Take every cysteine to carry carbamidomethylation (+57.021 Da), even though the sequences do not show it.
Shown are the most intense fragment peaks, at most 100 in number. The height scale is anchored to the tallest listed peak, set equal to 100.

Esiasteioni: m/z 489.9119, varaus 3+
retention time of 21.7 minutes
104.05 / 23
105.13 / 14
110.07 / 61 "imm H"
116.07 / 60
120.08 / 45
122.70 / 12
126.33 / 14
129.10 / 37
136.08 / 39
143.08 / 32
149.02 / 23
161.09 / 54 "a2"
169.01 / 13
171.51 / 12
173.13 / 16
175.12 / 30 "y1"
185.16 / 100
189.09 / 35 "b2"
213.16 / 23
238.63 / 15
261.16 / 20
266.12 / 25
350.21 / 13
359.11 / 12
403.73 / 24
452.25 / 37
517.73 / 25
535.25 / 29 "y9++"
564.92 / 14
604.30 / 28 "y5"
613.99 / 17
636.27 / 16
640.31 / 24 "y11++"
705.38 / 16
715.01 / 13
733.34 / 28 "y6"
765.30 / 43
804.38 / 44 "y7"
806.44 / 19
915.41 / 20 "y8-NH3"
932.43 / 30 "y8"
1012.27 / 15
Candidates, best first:
1. STPLHQAEDSQVR, probability 99%
Calculated monoisotopic mass: 1466.7114 Da
Mass error: +1.7 ppm
Explained intensity: 33%
Cleavages seen: 7 of 12
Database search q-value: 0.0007
Source protein: Alpha-2-macroglobulin-like protein 1 (A2ML1, A8K2U0)

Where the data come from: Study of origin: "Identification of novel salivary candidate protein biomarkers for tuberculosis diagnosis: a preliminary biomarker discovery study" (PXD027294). Derived from Homo sapiens. Experimental condition: material: saliva. The proteins had been digested by trypsin. Spectra were recorded on Q Exactive using HCD fragmentation.